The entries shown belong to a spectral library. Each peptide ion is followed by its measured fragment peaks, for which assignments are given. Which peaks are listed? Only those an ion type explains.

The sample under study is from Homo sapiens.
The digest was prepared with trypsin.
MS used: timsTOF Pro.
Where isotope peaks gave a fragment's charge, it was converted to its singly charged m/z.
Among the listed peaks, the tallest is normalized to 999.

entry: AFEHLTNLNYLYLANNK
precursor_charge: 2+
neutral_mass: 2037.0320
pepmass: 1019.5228
peak_list:
  - mass: 2038.044
    h: 999
    ann: "parent"
  - mass: 559.323
    h: 111
    ann: "y5"
  - mass: 598.292
    h: 106
    ann: "b5"
  - mass: 722.374
    h: 74
    ann: "y6"
  - mass: 485.213
    h: 54
    ann: "b4"
  - mass: 1203.582
    h: 52
    ann: "b10"
  - mass: 926.465
    h: 41
    ann: "b8"
  - mass: 1040.515
    h: 35
    ann: "b9"
  - mass: 570.302
    h: 35
    ann: "a5"
  - mass: 910.467
    h: 34
    ann: "y15++"
  - mass: 835.471
    h: 25
    ann: "y7"
  - mass: 699.350
    h: 25
    ann: "b6"
  - mass: 1339.714
    h: 22
    ann: "y11"
  - mass: 375.192
    h: 22
    ann: "y3"
  - mass: 795.382
    h: 20
    ann: "b7-H2O"
Confidence in the match: 99%

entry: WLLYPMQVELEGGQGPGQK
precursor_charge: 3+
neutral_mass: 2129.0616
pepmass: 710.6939
peak_list:
  - mass: 728.370
    h: 999
    ann: "y8"
  - mass: 857.411
    h: 517
    ann: "y9"
  - mass: 932.467
    h: 504
    ann: "b7"
  - mass: 970.507
    h: 379
    ann: "y10"
  - mass: 486.264
    h: 349
    ann: "y5"
  - mass: 300.169
    h: 255
    ann: "b2"
  - mass: 576.321
    h: 253
    ann: "b4"
  - mass: 804.416
    h: 199
    ann: "b6"
  - mass: 1081.539
    h: 177
    ann: "y11-H2O"
  - mass: 585.273
    h: 167
    ann: "int(PMQVE)"
  - mass: 1160.601
    h: 107
    ann: "b9"
  - mass: 429.246
    h: 103
    ann: "y4"
  - mass: 1031.547
    h: 101
    ann: "b8"
  - mass: 673.372
    h: 87
    ann: "b5"
  - mass: 1099.550
    h: 63
    ann: "y11"
  - mass: 548.324
    h: 62
    ann: "a4"
  - mass: 769.383
    h: 59
    ann: "y15-NH3++"
  - mass: 663.827
    h: 54
    ann: "y13++"
  - mass: 915.450
    h: 53
    ann: "b7-NH3"
  - mass: 359.174
    h: 46
    ann: "int(MQV)"
  - mass: 840.394
    h: 45
    ann: "y9-NH3"
  - mass: 1143.558
    h: 45
    ann: "b9-NH3"
  - mass: 698.351
    h: 44
    ann: "int(PMQVEL)"
Confidence in the match: 98%